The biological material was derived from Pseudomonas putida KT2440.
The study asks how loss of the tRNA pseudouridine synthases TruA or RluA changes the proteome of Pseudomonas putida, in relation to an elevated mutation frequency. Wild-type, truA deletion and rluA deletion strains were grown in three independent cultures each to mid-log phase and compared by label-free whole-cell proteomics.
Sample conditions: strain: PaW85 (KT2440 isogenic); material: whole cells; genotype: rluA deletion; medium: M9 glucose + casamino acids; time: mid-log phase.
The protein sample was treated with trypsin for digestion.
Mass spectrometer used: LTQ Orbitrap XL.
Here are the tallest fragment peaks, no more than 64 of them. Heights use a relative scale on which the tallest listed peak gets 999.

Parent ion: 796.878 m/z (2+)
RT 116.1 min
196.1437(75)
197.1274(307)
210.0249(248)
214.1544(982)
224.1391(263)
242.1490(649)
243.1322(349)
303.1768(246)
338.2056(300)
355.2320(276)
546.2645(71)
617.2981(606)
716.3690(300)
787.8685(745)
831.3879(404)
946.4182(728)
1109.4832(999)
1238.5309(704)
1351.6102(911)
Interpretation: QLLEYDDVANEQR
Assignment confidence: 99%
Alternative assignments: n/a
Mods: none | Chemical formula: C67H105N19O26 | Calculated monoisotopic mass: 1591.7478 Da | Explained intensity: 93% | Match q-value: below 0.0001 | Order not fixed by the main ion series: Q1-L2, N10-E11, Q12-R13
Matched peaks: 214.15 [a2], 224.14 [b2-H2O], 242.15 [b2], 243.13 [internal-LE], 303.18 [y2], 338.21 [b3-NH3], 355.23 [b3], 546.26 [y4], 617.30 [y5], 716.37 [y6], 787.87 [prec-H2O^2+], 831.39 [y7], 946.42 [y8], 1109.48 [y9], 1238.53 [y10], 1351.61 [y11]